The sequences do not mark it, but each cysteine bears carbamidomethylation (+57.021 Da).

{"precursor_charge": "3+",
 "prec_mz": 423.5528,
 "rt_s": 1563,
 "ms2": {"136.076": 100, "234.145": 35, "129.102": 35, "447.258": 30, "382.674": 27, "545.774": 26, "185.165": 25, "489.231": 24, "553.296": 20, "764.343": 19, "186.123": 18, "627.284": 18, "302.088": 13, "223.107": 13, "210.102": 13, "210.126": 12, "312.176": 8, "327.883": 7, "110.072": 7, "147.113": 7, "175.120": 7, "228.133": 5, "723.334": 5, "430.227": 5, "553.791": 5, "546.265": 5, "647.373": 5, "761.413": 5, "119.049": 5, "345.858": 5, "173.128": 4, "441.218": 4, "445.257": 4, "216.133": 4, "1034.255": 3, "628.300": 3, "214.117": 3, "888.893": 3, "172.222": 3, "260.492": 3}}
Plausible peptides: {"YSEKNTVNVSK": 0.99}
Formula: C54H89N15O20
Monoisotopic mass: 1267.6408 Da
Mass error: -3.4 ppm
Explained intensity: 53%
Backbone bonds with an ion: 8 of 10
Source protein: Threonine--tRNA ligase (thrS, A0A3Q8C9X4)
Measured neutral mass: 1267.637 Da
Order not shown by the fragments: S2-E3, N8-V9
Fragment assignments:
y1-H2O: 129.102
Imm-Y: 136.076
y1: 147.113
internal-VN-CO: 186.123
internal-VN: 214.117
y2-H2O: 216.133
a2: 223.107
y2: 234.145
y4-NH3: 430.227
y8^2: 445.257
y4: 447.258
y10^2: 553.296
y6: 647.373
b6: 723.334
y7: 761.413

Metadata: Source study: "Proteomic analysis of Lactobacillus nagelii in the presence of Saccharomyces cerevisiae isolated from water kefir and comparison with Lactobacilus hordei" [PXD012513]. Label-free proteomics of water kefir lactic acid bacteria (Lactobacillus nagelii and Lactobacillus hordei) grown alone or in co-culture with Saccharomyces cerevisiae, to predict metabolic exchange between bacteria and yeast. Cultures were grown in water kefir medium for 10 h in triplicate; this dataset holds a single-culture L. hordei run. Proteins were digested with trypsin. How were the spectra acquired? On Q Exactive HF, using HCD.